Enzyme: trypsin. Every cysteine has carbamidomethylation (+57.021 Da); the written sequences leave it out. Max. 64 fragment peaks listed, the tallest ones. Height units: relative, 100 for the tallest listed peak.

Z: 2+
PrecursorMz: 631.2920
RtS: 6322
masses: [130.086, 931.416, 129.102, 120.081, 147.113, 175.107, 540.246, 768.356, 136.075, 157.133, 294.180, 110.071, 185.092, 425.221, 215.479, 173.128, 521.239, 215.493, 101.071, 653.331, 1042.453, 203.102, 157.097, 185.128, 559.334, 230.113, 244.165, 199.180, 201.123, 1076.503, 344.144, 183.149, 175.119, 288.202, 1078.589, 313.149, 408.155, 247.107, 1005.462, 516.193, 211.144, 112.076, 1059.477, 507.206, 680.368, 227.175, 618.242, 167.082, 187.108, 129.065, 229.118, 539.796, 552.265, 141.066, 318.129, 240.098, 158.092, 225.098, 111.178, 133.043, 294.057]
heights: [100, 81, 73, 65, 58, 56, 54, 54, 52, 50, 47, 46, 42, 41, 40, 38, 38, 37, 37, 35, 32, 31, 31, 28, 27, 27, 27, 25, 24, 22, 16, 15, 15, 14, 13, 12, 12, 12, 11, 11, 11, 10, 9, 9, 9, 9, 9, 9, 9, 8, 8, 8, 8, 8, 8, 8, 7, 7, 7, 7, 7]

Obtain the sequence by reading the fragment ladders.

Precursor m/z 631.2920, charge 2+, neutral mass 1260.569 Da.

y ions read from the C-terminal end; the starting point is water plus a proton (19.018):
y1 147.113: +128.095 = K
y2 294.180: +147.067 = F
y3 425.221: +131.041 = M
y4 540.246: +115.025 = D
y5 653.331: +113.085 = L/I
y6 768.356: +115.025 = D
y7 931.416: +163.060 = Y
y8 1059.477: +128.061 = Q
Gap from the last y ion to MH+: 202.10 = maybe T + T

These steps get as far as (202.10 Da)QYDLDMFK, leaving the gaps open. Each L may be isoleucine.

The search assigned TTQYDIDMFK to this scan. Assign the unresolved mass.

202.10: TT, 202.095 by calculation
The peptide's calculated mass is 1260.570 Da.

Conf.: 99%
Labelled peaks:
m/z 130.086: y1-NH3
m/z 931.416: y7
m/z 129.102: y1-H2O
m/z 120.081: imm F
m/z 147.113: y1
m/z 175.107: a2
m/z 540.246: y4
m/z 768.356: y6
m/z 136.075: imm Y
m/z 294.180: y2
m/z 185.092: b2-H2O
m/z 425.221: y3
m/z 521.239: y8-H2O^2+
m/z 101.071: imm Q
m/z 653.331: y5
m/z 1042.453: y8-NH3
m/z 203.102: b2
m/z 230.113: int(TQ)
m/z 201.123: int(DI-CO)
m/z 344.144: int(DID)
m/z 313.149: b3-H2O
m/z 1059.477: y8
m/z 507.206: int(YDID)
m/z 229.118: int(DI)